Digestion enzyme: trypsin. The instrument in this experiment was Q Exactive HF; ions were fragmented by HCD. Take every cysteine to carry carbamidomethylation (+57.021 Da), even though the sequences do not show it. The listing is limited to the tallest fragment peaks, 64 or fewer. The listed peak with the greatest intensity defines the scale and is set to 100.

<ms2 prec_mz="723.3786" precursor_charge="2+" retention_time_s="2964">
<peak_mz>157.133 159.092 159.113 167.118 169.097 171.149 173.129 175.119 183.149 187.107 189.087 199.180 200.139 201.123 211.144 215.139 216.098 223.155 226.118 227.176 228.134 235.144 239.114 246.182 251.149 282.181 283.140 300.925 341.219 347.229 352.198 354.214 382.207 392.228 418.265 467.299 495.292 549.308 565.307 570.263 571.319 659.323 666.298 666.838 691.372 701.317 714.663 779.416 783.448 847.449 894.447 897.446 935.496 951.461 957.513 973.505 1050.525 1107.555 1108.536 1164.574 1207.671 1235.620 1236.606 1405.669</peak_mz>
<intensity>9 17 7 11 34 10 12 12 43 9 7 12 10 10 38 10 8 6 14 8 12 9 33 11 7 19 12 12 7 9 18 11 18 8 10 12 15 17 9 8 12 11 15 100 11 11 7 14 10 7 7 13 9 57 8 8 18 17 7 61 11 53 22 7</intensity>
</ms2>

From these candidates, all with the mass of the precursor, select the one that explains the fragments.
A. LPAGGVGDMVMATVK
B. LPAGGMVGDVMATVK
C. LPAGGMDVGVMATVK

A, that is, LPAGGVGDMVMATVK.

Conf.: firm, 99%
Interpreted peaks: [(169.097, "int(PA)"), (173.129, "int(TV-CO)"), (183.149, "a2"), (201.123, "int(TV)"), (211.144, "b2"), (226.118, "int(PAG)"), (246.182, "y2"), (282.181, "b3"), (283.140, "int(PAGG)"), (347.229, "y3"), (382.207, "int(PAGGV)"), (418.265, "y4"), (467.299, "a6"), (495.292, "b6"), (549.308, "y5"), (666.838, "y14^2"), (779.416, "y7"), (894.447, "y8"), (897.446, "b10"), (951.461, "y9"), (1050.525, "y10"), (1107.555, "y11"), (1164.574, "y12"), (1235.620, "y13")]